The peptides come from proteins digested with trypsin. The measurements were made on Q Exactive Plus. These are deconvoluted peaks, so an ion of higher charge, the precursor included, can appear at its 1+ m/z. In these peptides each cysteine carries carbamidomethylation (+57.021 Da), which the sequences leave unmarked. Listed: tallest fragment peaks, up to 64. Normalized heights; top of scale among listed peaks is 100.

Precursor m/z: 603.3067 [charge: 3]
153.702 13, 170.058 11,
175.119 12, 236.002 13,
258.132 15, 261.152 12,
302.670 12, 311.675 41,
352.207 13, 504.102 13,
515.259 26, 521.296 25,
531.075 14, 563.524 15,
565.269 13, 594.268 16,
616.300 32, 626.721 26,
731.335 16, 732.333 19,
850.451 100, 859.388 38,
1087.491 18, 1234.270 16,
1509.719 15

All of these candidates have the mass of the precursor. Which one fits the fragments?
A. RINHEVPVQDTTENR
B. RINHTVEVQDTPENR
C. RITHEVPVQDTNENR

Candidate B. b and y ions that find a matching peak: 3 for A, 11 for B and 1 for C.

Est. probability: 0.99
What each peak is: b7 850.451 | b5 2+ 311.675 | y7 859.388 | y5 616.300 | y4 515.259 | b4 521.296 | y9 1087.491 | y6 731.335 | y4 2+ 258.132 | b6-H2O 2+ 352.207 | b4 2+ 261.152 | b5-H2O 2+ 302.670 | y1 175.119